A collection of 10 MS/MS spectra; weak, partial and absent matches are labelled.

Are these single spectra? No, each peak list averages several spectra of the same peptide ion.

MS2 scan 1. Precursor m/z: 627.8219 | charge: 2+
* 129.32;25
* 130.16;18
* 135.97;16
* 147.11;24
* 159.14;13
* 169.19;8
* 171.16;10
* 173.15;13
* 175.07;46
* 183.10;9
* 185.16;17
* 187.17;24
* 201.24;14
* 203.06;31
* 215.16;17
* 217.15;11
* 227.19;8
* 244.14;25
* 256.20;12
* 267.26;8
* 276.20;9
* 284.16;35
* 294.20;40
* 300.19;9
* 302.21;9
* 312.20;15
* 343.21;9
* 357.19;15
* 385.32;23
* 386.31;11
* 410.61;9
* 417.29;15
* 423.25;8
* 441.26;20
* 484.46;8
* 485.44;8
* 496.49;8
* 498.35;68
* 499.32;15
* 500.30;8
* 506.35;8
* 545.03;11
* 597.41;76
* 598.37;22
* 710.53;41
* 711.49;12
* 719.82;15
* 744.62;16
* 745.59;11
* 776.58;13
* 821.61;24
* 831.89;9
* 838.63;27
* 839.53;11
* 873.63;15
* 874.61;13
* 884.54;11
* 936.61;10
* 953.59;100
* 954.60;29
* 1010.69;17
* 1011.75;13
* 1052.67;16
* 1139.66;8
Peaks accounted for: 147.11 = y1, 175.07 = a2, 185.16 = b2-H2O, 203.06 = b2, 276.20 = y2-H2O, 284.16 = b3-H2O, 294.20 = y2, 302.21 = b3, 417.29 = b4, 423.25 = y3-H2O, 441.26 = y3, 498.35 = y4, 499.32 = y4 isotope, 597.41 = y5, 598.37 = y5 isotope, 710.53 = y6, 711.49 = y6 isotope, 838.63 = y7, 839.53 = y7 isotope, 953.59 = y8, 954.60 = y8 isotope, 1052.67 = y9, 1139.66 = y10
Proposed sequence: DSVDQIVGFFK (confidence 0.99)
Share of listed intensity explained: 56%

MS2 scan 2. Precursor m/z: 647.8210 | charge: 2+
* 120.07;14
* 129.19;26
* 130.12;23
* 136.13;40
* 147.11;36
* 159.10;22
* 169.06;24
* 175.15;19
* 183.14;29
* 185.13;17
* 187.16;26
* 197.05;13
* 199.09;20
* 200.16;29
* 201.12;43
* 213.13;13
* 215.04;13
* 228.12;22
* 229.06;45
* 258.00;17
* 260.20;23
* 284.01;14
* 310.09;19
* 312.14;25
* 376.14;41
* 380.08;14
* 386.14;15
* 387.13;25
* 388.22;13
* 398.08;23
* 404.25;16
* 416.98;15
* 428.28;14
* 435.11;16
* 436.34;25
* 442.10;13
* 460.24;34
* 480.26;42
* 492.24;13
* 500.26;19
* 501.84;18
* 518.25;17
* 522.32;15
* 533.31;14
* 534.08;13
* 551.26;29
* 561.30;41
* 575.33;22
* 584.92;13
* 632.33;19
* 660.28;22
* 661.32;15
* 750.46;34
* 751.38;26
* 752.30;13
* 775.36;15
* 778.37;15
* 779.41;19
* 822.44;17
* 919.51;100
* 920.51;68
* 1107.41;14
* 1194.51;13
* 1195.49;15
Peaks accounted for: 129.19 = y1-H2O, 136.13 = imm. Y, 147.11 = y1, 201.12 = a2, 229.06 = b2, 260.20 = y2, 376.14 = b3, 460.24 = y9++, 522.32 = y4, 751.38 = y7, 752.30 = y7 isotope, 822.44 = y8, 919.51 = y9, 920.51 = y9 isotope
Proposed sequence: DLM[+15.9949]PAGGDYVLK (confidence 0.99)
Share of listed intensity explained: 35%

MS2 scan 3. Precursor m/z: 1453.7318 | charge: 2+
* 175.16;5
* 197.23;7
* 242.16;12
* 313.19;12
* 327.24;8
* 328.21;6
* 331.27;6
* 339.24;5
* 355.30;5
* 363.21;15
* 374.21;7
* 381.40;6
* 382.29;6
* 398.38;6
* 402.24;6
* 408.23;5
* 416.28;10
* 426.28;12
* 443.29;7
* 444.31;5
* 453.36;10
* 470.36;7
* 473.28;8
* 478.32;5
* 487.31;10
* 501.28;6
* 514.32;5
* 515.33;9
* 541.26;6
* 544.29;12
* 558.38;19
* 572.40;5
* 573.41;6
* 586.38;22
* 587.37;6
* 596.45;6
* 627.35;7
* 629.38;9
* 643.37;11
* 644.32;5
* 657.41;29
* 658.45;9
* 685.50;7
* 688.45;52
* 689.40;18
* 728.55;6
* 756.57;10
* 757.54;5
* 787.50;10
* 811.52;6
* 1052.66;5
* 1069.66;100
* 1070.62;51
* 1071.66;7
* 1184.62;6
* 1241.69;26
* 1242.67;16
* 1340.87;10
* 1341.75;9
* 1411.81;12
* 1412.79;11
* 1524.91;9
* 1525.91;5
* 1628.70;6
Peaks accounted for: 175.16 = y1, 242.16 = b3, 313.19 = b4, 363.21 = y3, 398.38 = a5, 408.23 = b5-H2O, 426.28 = b5, 478.32 = y4, 558.38 = a6, 573.41 = y5-H2O, 586.38 = b6, 587.37 = b6 isotope, 629.38 = a7, 657.41 = b7, 658.45 = b7 isotope, 688.45 = y6, 689.40 = y6 isotope, 728.55 = a8, 756.57 = b8, 757.54 = b8 isotope, 787.50 = y7, 1052.66 = y10-NH3, 1069.66 = y10, 1070.62 = y10 isotope, 1184.62 = y11, 1241.69 = y12, 1242.67 = y12 isotope, 1340.87 = y13, 1341.75 = y13 isotope, 1411.81 = y14, 1412.79 = y14 isotope, 1524.91 = y15, 1525.91 = y15 isotope
Proposed sequence: AVAALC[+57.0215]AVPDDDALLAVGDPANVPLDTSR (confidence 0.99)
Share of listed intensity explained: 71%

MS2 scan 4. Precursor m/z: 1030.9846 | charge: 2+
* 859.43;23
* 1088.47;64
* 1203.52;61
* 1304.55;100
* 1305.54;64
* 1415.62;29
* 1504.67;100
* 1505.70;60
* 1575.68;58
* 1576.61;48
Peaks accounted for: 859.43 = y7, 1088.47 = y9, 1203.52 = y10, 1304.55 = y11, 1305.54 = y11 isotope, 1415.62 = y12-H2O, 1504.67 = y13, 1505.70 = y13 isotope, 1575.68 = y14, 1576.61 = y14 isotope
Proposed sequence: AELTAAAETDDNEEAEILR (confidence 0.90)
Share of listed intensity explained: 100%

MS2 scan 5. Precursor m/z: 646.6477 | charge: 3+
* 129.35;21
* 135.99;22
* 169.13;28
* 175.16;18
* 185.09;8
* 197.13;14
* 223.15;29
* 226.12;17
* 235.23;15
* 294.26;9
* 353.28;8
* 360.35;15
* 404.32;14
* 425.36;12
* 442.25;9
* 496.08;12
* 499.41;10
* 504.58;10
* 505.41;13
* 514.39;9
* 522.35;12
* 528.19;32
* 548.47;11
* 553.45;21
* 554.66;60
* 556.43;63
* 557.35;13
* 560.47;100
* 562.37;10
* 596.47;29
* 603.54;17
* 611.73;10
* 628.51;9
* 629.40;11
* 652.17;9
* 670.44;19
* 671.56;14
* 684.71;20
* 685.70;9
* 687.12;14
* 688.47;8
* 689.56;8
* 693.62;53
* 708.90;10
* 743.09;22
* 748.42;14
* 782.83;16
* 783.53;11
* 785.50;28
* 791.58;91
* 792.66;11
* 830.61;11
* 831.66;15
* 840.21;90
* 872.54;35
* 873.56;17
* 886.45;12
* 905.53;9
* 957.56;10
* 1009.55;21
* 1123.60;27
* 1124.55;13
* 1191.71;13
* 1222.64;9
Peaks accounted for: 175.16 = y1, 425.36 = y4-NH3, 442.25 = y4, 499.41 = y5, 505.41 = y10++, 528.19 = y15+++, 553.45 = b6 or y11-H2O++, 556.43 = y6, 557.35 = y6 isotope, 560.47 = y16+++, 562.37 = y11++, 688.47 = a7, 693.62 = y13++, 743.09 = y14++, 785.50 = y8, 791.58 = y15++, 840.21 = y16++, 872.54 = y9, 873.56 = y9 isotope, 905.53 = y17++, 1009.55 = y10, 1123.60 = y11, 1124.55 = y11 isotope, 1222.64 = y12
Proposed sequence: AGMPPVYVNHSNDGGPAVR (confidence 0.99)
Share of listed intensity explained: 54%

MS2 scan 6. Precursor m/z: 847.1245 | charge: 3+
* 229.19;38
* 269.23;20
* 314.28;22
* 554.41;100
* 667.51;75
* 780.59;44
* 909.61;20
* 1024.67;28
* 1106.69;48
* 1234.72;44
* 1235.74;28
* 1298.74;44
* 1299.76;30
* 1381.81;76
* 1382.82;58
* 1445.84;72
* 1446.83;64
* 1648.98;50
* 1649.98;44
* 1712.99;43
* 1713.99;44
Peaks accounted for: 554.41 = y4, 667.51 = y5, 780.59 = y6, 909.61 = y7, 1234.72 = y21++, 1298.74 = y10, 1299.76 = y10 isotope, 1445.84 = y11, 1446.83 = y11 isotope, 1712.99 = y14, 1713.99 = y14 isotope
Proposed sequence: ATVLVETLPAVFQM[+15.9949]NEILHELR (confidence 0.90)
Share of listed intensity explained: 59%

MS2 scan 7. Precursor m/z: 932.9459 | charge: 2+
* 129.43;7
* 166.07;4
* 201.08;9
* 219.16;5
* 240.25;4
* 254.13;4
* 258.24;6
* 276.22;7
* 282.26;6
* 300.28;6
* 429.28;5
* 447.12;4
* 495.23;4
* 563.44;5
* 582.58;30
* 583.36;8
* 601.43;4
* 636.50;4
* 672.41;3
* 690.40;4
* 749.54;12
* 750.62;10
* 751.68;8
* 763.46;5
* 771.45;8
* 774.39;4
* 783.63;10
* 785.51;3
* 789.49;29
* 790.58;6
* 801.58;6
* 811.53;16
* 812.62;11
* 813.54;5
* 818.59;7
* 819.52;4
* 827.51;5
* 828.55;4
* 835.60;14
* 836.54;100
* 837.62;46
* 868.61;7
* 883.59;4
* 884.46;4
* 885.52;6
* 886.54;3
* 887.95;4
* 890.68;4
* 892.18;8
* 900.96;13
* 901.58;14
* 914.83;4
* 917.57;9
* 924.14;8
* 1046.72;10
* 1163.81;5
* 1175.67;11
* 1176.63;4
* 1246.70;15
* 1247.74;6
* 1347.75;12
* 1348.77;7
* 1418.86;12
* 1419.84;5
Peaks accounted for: 201.08 = b2, 258.24 = y2-H2O, 276.22 = y2, 282.26 = b3-H2O, 300.28 = b3, 429.28 = b4-H2O, 447.12 = b4, 563.44 = y5, 601.43 = b6-H2O, 672.41 = b7-H2O, 690.40 = b7, 771.45 = y7-H2O, 783.63 = y14++, 789.49 = y7, 790.58 = y7 isotope, 868.61 = y16++, 917.57 = y8, 924.14 = precursor-H2O++, 1046.72 = y9, 1175.67 = y10, 1176.63 = y10 isotope, 1246.70 = y11, 1247.74 = y11 isotope, 1347.75 = y12, 1348.77 = y12 isotope, 1418.86 = y13, 1419.84 = y13 isotope
Proposed sequence: EAVM[+15.9949]ATAEEKPESTVEK (confidence 0.99)
Share of listed intensity explained: 35%

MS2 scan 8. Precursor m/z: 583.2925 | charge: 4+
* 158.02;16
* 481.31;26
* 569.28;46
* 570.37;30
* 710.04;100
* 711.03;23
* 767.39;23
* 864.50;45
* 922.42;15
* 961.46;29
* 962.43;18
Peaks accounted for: 158.02 = y1-NH3, 481.31 = y9++, 569.28 = y5, 710.04 = y13++, 767.39 = y7, 864.50 = y8 or y16++, 961.46 = y9, 962.43 = y9 isotope
Proposed sequence: ETNGSNGDHISTRPPPTPSPLR (confidence 0.60)

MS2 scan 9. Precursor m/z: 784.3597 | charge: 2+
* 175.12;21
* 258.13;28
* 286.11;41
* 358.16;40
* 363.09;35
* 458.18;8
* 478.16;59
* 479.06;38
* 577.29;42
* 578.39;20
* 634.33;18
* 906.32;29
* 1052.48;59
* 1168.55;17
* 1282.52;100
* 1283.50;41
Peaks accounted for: 258.13 = a3 or y2-H2O, 286.11 = b3, 363.09 = y3, 478.16 = y4, 577.29 = y5, 578.39 = y5 isotope, 1052.48 = y9, 1282.52 = y11, 1283.50 = y11 isotope
Proposed sequence: DGIDDFTVQVDSEK (confidence 0.90)
Share of listed intensity explained: 71%

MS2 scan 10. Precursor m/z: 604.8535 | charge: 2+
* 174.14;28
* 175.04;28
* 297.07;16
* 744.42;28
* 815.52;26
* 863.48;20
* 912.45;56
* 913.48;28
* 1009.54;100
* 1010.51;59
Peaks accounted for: 297.07 = b3, 744.42 = y7, 815.52 = y8, 912.45 = y9, 913.48 = y9 isotope, 1009.54 = y10, 1010.51 = y10 isotope
Proposed sequence: AQPPAVLSQAVK (confidence 0.90)
Share of listed intensity explained: 80%

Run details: The sample originates from Zea mays. The data were collected using HCD fragmentation. The fragment scans are low resolution (about ±0.5 m/z).